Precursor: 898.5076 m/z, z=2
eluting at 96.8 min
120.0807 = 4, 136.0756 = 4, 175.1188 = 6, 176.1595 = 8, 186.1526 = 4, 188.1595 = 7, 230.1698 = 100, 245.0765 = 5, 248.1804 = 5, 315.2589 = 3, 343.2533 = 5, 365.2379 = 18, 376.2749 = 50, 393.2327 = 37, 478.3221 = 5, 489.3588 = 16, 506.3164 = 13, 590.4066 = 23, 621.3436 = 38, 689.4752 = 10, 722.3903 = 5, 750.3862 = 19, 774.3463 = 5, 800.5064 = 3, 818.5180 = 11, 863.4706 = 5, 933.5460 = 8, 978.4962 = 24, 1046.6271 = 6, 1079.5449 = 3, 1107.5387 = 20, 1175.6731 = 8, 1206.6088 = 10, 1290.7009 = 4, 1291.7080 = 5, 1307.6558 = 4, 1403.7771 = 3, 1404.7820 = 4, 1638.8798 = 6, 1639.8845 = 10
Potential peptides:
1. (tmt)-YIDELDEVTLK(tmt): near certain, 99%
Share of listed intensity explained: 88%
Taxon: Drosophila melanogaster
Precursor neutral mass: 1795.001 Da
Peak annotations: immonium Y (136.0756); intact tag (230.1698); DE internal (245.0765); a_1 (365.2379); y_1 (376.2749); b_1 (393.2327); a_2 (478.3221); y_2 (489.3588); b_2 (506.3164); y_3 (590.4066); b_3 (621.3436); y_4 (689.4752); a_4 (722.3903); b_4 (750.3862); y_5-H2O (800.5064); y_5 (818.5180); b_5 (863.4706); y_6 (933.5460); b_6 (978.4962); y_7 (1046.6271); a_7 (1079.5449); b_7 (1107.5387); y_8 (1175.6731); b_8 (1206.6088); y_9 (1290.7009); y_9 13C (1291.7080); b_9 (1307.6558); y_10 (1403.7771); y_10 13C (1404.7820)

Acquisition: Material from Drosophila melanogaster was analysed. The sample: run type: fraction series; strain: w1118; material: thorax (skeletal muscle), male; mixed conditions: age 1 week and 8 weeks; fraction: 10. Digest: trypsin. Instrument = Orbitrap Fusion; fragmentation = HCD.